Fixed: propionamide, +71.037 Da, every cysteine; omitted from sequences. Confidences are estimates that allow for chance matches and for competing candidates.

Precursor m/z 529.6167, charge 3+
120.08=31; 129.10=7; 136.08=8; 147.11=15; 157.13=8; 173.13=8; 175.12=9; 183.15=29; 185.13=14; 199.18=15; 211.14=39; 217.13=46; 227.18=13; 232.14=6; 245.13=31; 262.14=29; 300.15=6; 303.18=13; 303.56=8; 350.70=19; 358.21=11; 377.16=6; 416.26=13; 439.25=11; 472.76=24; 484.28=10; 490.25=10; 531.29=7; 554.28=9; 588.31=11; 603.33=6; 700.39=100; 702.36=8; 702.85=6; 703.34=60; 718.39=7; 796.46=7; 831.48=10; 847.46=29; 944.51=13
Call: LAVEALSSLDGDLAGR
Match confidence: 99%
Competing matches: none
PTMs: none
Molecular formula: C67H115N19O25
Precursor error: -1.8 ppm
Backbone bonds with an ion: 9 of 15
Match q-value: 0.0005
From protein: Creatine kinase B-type (CKB, Q5EA61)
Neutral mass: 1585.828 Da
Assigned peaks:
- 175.12: y1
- 232.14: y2
- 303.18: y3
- 416.26: y4
- 531.29: y5
- 588.31: y6
- 703.34: y7
- 185.13: b2
- 484.28: b5
- 157.13: a2
- 300.15: internal-AVE
Likely interfering peptide: LPFPIIDDK (2+, m/z 529.30): y1 147.11, b2 211.14, y2 262.14, b3 358.21, y3 377.16, y4 490.25, y5 603.33, y6 700.39, b7 796.46, y7 847.46, y8 944.51

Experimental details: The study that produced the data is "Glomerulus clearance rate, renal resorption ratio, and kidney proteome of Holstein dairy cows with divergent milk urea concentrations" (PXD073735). Sample from Bos taurus. Experimental condition: strain: German Holstein; material: kidney cortex and medulla; medium: total mixed ration, 15% crude protein. enzyme=trypsin. MS/MS acquired on Q Exactive HF.